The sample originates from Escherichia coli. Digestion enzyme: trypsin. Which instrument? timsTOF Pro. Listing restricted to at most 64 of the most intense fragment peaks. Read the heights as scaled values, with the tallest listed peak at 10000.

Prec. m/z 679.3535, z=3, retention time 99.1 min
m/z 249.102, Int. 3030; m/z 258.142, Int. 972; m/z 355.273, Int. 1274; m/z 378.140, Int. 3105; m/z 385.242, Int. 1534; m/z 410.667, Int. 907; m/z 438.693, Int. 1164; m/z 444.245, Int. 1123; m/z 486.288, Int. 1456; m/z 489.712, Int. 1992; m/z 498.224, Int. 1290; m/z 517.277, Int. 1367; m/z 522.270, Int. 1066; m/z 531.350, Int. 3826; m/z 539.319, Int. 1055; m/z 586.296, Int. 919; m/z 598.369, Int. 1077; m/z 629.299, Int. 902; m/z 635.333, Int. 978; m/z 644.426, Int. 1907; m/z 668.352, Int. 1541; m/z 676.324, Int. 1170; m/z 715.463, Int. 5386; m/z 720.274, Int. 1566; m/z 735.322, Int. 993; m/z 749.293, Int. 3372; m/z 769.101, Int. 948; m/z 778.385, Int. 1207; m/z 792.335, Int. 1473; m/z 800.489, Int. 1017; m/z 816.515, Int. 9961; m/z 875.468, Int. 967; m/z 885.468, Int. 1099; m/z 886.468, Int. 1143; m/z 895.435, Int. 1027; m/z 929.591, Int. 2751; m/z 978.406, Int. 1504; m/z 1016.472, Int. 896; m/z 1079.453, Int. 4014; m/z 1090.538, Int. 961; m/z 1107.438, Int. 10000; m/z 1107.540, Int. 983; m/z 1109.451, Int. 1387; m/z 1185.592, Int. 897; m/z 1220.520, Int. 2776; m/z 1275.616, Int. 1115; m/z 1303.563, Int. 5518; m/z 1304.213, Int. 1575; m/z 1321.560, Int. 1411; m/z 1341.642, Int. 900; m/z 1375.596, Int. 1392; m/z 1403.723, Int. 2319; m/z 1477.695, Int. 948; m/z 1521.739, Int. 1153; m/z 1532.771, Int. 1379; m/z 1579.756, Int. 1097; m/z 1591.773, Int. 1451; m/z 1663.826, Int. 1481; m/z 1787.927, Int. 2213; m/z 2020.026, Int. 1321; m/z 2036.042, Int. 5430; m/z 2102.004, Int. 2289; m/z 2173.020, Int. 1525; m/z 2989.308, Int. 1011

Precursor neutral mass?
2035.039 Da = 3 × (m/z − 1.00728).

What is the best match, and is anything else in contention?
[Gln->pyro-Glu]-QHEFSHATGELTALLSAIK
Confidence: 0.99

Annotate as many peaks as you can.
y5 531.35
y6 +L 644.43
y7 +A 715.46
y8 +T 816.52
y9 +L 929.59
y17 1787.93
b2 +[Gln->pyro-Glu]-QH 249.10
b3 +E 378.14
b6 +FSH 749.29
b7++ +A 410.67
b9 +TG 978.41
b9++ 489.71
b10 +E 1107.44
b11 +L 1220.52
b12 +T 1321.56
y17-H2O++ 885.47
b12-H2O 1303.56
b13-NH3 1375.60
ALLS internal 385.24